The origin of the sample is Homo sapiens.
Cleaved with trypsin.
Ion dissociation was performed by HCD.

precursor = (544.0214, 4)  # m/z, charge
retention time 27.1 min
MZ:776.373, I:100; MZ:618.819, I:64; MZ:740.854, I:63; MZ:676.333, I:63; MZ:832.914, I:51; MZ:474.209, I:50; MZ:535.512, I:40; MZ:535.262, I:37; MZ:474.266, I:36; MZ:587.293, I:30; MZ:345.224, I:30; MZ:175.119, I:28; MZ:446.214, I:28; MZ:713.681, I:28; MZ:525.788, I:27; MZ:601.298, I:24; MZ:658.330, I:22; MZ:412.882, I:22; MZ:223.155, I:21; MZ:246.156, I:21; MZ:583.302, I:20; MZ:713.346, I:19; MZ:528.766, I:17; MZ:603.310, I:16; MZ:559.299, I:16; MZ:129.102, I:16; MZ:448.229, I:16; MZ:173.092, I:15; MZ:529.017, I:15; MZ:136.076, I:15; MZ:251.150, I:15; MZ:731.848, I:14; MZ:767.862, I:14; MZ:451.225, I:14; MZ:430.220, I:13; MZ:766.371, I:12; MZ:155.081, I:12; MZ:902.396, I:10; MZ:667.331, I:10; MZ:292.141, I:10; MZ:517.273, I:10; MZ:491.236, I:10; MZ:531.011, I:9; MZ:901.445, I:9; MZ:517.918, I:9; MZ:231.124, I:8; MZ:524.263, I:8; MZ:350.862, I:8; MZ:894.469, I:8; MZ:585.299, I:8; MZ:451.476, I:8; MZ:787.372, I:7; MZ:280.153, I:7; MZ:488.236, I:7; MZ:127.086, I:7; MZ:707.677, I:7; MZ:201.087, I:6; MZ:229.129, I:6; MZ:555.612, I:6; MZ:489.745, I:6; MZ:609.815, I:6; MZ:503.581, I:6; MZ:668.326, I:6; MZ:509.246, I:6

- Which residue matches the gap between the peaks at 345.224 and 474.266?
  The gap is 129.042, which matches glutamate (E), residue mass 129.043.

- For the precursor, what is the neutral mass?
  First m/z − 1.00728, then × 4: 2172.056 Da.

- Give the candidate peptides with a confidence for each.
  (carb)-EAKHIAEDADRKYEEVAR - probable

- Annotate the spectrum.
  776.373 y13^2+, 618.819 y10^2+, 740.854 y12^2+, 676.333 y11^2+, 832.914 y14^2+, 474.266 y4, 345.224 y3, 175.119 y1, 525.788 y8^2+, 601.298 y15^3+, 412.882 y10^3+, 223.155 int. HI-CO, 246.156 y2, 583.302 y9^2+, 603.310 y5, 173.092 int. AE-CO, 136.076 Imm-Y, 251.150 int. HI, 731.848 y12-H2O^2+, 767.862 y13-NH3^2+, 451.225 y11^3+, 766.371 y6, 667.331 y11-H2O^2+, 517.273 y8-NH3^2+, 491.236 b4-H2O, 901.445 y15^2+, 517.918 y13^3+, 524.263 b13^3+, 350.862 y8^3+, 894.469 y7, 585.299 y5-H2O, 201.087 int. AE, 229.129 y2-NH3, 555.612 y14^3+, 609.815 y10-H2O^2+, 509.246 b4

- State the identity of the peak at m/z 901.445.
  Identity of m/z 901.445: y15^2+ - the last 15 residues (HIAEDADRKYEEVAR), charge 2+.

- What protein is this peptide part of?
  Tropomyosin alpha-1 chain (TPM1, P09493), residues 150 to 167.